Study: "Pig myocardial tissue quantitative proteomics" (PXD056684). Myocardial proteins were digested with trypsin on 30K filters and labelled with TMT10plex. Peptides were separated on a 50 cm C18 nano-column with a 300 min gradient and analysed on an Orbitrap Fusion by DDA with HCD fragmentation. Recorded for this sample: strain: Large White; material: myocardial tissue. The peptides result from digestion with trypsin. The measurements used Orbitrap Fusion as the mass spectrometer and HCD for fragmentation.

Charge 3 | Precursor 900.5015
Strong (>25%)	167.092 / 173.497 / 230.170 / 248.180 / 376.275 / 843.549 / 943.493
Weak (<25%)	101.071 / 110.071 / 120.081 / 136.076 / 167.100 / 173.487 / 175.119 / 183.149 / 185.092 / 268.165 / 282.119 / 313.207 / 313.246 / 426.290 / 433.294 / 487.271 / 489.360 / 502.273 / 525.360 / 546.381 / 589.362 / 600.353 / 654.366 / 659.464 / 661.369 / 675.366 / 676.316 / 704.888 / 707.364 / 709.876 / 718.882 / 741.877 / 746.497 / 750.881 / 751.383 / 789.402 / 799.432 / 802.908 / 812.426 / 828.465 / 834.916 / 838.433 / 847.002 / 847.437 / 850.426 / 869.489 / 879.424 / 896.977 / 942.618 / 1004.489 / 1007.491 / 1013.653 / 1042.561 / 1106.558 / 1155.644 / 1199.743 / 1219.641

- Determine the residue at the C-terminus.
  Lysine (K).

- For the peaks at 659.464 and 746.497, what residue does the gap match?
  Observed difference: 87.033. Matching residue: serine (S). Residue mass: 87.032.

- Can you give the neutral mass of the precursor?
  2698.483 Da, the result of (m/z minus 1.00728) times 3.

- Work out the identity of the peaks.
  110.071 → immonium H
230.170 → intact tag
268.165 → internal AVP
376.275 → y1
426.290 → b2-CH4SO
489.360 → y2
525.360 → b3-CH4SO
546.381 → y3
589.362 → b3
659.464 → y4
707.364 → b10²⁺
741.877 → b11-H2O²⁺
746.497 → y5
750.881 → b11²⁺
751.383 → b11²⁺ M+1
828.465 → b6-CH4SO
834.916 → b12-H2O²⁺
843.549 → y6
847.002 → y13²⁺
942.618 → y7
943.493 → b7-CH4SO
1007.491 → b7
1013.653 → y8
1042.561 → b8-CH4SO
1106.558 → b8
1155.644 → b9-CH4SO
1199.743 → y9
1219.641 → b9

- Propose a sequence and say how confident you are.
  [TMT6plex]-M[Oxidation]LVSSEDVLH[Carbamidomethyl]SWAVPSLGLK[TMT6plex] (confidence 90%)

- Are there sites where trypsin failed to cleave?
  Missed sites: 0.

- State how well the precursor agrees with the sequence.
  +2.1 ppm, based on a calculated m/z of 900.4996.